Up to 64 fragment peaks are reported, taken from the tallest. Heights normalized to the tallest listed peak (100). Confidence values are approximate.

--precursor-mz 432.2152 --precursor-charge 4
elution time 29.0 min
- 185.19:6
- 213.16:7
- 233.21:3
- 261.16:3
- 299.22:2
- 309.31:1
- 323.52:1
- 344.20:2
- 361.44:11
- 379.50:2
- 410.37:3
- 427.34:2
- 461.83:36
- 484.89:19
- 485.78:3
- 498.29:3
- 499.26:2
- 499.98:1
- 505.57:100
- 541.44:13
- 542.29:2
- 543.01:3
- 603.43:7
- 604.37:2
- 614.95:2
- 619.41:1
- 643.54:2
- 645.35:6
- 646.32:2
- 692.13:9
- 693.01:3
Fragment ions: {"y7 2+": 484.89, "y8 2+": 541.44, "y8 3+": 361.44, "y9 2+": 614.95, "y9 3+": 410.37, "y11 2+": 692.13, "y11 3+": 461.83, "y12 3+": 505.57, "b2": 213.16, "b5": 498.29, "b6": 645.35, "a2": 185.19, "b6 iso1": 646.32}
Assignment: VLMPGFIDMHC(cam)HLR
Confidence: secure
Mods: carbamidomethylation on C11 | Calculated mass: 1724.8313 Da | Matched intensity: 84% | Bond coverage: 5 of 13 | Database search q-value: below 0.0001 | Neutral mass: 1724.832 Da

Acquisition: Biological source: Eubacterium limosum. The sample: strain: ATCC 8486; material: cells; medium: defined medium with 50 mM proline betaine; treatment: growth substrate proline betaine. The digest was prepared with trypsin. Instrument of acquisition: Orbitrap Fusion. MS2 resolution: low (0.5 m/z tolerance).